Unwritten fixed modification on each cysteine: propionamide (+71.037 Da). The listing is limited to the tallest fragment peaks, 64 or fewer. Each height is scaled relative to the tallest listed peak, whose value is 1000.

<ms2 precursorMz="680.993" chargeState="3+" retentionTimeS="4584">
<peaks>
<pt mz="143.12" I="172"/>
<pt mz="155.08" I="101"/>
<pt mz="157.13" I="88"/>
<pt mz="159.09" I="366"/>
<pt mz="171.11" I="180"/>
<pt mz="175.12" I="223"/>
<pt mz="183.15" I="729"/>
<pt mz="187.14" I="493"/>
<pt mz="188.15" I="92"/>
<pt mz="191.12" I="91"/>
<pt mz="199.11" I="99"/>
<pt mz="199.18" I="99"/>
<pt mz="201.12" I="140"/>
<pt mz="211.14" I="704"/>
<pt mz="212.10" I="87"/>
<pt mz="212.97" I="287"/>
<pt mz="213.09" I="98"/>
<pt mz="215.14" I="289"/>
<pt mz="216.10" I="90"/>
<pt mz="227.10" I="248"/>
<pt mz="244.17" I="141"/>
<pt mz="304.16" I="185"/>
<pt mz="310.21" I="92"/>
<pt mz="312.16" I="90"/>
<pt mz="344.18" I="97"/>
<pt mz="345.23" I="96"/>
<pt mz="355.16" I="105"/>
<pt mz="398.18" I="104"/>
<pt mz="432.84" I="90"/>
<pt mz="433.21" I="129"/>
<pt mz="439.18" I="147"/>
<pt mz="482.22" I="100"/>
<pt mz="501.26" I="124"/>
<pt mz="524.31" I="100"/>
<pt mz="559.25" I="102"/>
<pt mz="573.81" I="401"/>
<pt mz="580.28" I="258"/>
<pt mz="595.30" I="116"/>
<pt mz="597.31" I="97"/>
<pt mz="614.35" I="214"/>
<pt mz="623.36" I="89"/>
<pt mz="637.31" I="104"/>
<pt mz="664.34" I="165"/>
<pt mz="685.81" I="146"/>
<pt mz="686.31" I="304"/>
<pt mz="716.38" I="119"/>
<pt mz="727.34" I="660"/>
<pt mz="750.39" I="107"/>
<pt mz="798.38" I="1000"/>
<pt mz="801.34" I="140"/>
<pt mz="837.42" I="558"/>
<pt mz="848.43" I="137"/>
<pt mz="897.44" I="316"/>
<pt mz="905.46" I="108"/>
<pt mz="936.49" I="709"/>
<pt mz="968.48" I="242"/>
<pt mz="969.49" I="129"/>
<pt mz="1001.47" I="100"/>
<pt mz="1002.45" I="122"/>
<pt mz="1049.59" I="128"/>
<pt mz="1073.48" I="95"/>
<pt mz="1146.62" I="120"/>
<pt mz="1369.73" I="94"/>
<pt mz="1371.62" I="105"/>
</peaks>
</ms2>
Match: TLQ[+0.9840]PEPDYGAAVAFFEER (95%)
Mods: deamidation on Q3
Explained intensity: 33%
Cleavages seen: 11 of 17
Measured neutral mass: 2039.957 Da
Identified fragments: 175.12 is y1, 187.14 is a2, 188.15 is a2 13C, 215.14 is b2, 304.16 is y2, 344.18 is b3, 433.21 is y3, 439.18 is int. PEPD, 580.28 is y4, 727.34 is y5, 798.38 is y6, 897.44 is y7, 968.48 is y8, 1002.45 is b9, 1073.48 is b10

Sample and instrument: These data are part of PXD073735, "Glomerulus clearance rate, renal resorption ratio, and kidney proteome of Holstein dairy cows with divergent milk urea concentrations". Sample organism: Bos taurus. The sample: strain: German Holstein; material: kidney cortex and medulla; medium: total mixed ration, 15% crude protein. Protease: trypsin. The mass spectrometer was Q Exactive HF.